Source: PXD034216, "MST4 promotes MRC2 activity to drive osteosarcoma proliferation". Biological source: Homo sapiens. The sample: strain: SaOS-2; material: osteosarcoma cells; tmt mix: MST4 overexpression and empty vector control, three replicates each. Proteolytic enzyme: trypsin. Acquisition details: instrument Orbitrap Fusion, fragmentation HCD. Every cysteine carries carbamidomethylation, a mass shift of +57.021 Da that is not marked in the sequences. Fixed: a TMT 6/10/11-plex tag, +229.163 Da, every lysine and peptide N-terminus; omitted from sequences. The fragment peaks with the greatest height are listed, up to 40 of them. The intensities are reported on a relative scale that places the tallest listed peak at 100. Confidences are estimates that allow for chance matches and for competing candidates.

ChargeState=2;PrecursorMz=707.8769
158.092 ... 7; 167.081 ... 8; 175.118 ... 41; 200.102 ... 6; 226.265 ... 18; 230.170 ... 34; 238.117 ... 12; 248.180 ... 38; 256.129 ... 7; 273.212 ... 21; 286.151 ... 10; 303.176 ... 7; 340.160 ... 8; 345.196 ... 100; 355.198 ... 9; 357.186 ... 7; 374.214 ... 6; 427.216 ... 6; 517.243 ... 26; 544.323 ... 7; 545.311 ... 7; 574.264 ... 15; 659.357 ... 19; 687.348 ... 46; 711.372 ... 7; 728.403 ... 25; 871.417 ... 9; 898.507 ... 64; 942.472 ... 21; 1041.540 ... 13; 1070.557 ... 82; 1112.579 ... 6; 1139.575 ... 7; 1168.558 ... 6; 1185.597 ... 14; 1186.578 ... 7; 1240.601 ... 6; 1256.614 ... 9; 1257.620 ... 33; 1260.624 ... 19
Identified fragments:
mz,ion
158.092,y1-NH3
175.118,y1
200.102,internal AQ
230.170,intact tag
238.117,internal PSA-H2O
256.129,internal PSA
286.151,y2-NH3
303.176,y2
345.196,b1
355.198,internal GLPS
357.186,y3-NH3
374.214,y3
517.243,b3
544.323,y5
574.264,b4
659.357,a5
687.348,b5
711.372,y7-NH3
728.403,y7
898.507,y9
942.472,b8
1041.540,b9
1070.557,y11
1112.579,b10
Top candidate: N[Deamidated]GDGLPSAVAQR
Confidence: confident, 99%
Competing matches: -
Modifications: deamidation on N1
Formula: C56[13C]4H100N17[15N]O21
Precursor error: -1.6 ppm
Matched intensity: 73%
Cleavages seen: 9 of 11
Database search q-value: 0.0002
Precursor neutral mass: 1413.739 Da